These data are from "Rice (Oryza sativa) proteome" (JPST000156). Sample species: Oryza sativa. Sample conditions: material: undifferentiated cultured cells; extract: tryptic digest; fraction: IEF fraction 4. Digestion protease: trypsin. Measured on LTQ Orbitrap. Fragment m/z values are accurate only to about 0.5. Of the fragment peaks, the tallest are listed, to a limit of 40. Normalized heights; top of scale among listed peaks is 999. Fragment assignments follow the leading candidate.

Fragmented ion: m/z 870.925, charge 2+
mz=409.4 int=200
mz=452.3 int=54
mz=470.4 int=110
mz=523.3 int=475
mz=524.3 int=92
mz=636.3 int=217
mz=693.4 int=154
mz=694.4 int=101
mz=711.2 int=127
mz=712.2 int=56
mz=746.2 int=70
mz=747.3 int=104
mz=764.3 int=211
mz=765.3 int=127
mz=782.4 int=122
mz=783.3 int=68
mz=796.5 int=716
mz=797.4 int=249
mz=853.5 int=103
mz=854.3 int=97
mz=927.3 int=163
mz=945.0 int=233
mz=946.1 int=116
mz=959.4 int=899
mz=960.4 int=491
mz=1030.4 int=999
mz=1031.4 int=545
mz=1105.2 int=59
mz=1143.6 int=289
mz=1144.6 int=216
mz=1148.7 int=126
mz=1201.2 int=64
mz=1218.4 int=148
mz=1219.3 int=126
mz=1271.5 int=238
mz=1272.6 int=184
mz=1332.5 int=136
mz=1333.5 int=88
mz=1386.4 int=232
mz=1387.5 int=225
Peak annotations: y4 (523.3), y5 (636.3), y6 (796.5), y7 (959.4), y8 (1030.4), y9 (1143.6), y10 (1271.5), y11 (1386.4), b7 (711.2), b8 (782.4), b10 (1105.2), b11 (1218.4), b12 (1332.5), b5-H2O (452.3), b8-H2O (764.3), b9-H2O (927.3), y4 isotope (524.3), b7 isotope (712.2), b8 isotope (783.3), y6 isotope (797.4), y7 isotope (960.4), y8 isotope (1031.4), y9 isotope (1144.6), b11 isotope (1219.3), y10 isotope (1272.6), b12 isotope (1333.5), y11 isotope (1387.5)
Leading candidate: GPSIDQLAYC[Carbamidomethyl]INSFR
How sure: secure
Runners-up: nothing close
Chemical formula: C76H117N21O24S
Calculated mass: 1739.8301 Da
Backbone bonds with an ion: 9 of 14
Order not shown by the fragments: G1-I4, S13-R15